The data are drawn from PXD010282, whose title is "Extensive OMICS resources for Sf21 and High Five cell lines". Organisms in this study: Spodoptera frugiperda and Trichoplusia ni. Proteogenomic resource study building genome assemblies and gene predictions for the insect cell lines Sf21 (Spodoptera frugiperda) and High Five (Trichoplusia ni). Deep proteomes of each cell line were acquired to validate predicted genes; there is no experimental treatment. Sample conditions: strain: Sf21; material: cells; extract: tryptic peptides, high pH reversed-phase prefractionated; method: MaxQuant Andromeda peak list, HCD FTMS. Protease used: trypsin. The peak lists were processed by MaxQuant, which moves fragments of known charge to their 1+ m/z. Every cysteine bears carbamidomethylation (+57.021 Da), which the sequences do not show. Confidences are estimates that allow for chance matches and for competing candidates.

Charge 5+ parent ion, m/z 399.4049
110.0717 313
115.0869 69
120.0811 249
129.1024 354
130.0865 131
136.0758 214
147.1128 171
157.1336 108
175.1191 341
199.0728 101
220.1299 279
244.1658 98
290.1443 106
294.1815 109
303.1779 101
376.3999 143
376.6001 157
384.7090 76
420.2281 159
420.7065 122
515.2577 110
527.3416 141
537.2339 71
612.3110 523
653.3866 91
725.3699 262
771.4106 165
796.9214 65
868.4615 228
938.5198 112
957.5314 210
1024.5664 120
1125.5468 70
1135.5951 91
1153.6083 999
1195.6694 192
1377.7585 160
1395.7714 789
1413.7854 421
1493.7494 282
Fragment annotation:
y1 175.1191
y2 290.1443
y15^5 376.3999
y15^5 isotope 376.6001
b7^2 420.7065
b6 725.3699
y6 771.4106
y13^2 796.9214
y7 868.4615
y8 1024.5664
b9 1125.5468
y9-H2O 1135.5951
y9 1153.6083
Proposed sequence: DERPARDERPPLRDDR
Match probability: 0.99
Other candidates: none found
PTMs: none | Molecular formula: C80H133N31O29 | Calculated mass: 1991.9885 Da | Precursor error: -0.2 ppm | Explained intensity: 34% | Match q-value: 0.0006 | Precursor neutral mass: 1991.988 Da